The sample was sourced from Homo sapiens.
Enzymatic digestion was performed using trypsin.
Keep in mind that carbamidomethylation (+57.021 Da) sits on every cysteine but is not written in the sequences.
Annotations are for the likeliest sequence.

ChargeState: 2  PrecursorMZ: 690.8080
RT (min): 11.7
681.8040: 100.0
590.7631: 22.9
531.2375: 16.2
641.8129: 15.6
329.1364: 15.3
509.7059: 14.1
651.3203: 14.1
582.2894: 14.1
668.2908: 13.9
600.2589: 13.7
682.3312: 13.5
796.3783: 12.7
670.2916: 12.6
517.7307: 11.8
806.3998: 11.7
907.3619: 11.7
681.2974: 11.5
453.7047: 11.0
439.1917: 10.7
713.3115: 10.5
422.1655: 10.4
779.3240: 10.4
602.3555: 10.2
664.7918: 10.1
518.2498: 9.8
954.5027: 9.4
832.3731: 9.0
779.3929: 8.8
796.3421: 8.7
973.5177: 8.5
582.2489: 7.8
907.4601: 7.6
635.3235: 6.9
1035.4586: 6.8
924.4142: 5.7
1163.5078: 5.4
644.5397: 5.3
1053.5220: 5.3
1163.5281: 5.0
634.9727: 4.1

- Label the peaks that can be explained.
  [(531.24, "y3"), (668.29, "y4"), (796.34, "y5"), (924.41, "y6"), (590.76, "y8(2+)"), (713.31, "b6"), (779.32, "y5-NH3"), (1035.46, "y7-NH3"), (1163.51, "y8-NH3"), (582.25, "y8-NH3(2+)"), (439.19, "b4-H2O"), (832.37, "b7-H2O"), (641.81, "precursor-H3PO4(2+)"), (681.80, "precursor-H2O(2+)")]

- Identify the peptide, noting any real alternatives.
  EAQQQQHLY(+79.97)R, firm, 99%

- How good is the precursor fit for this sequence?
  theoretical_mz=690.8064; error=+2.3 ppm.

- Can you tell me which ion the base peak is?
  m/z 681.8040 is assigned as precursor-H2O(2+), that is, the whole peptide after loss of water.

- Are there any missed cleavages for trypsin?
  No missed cleavages.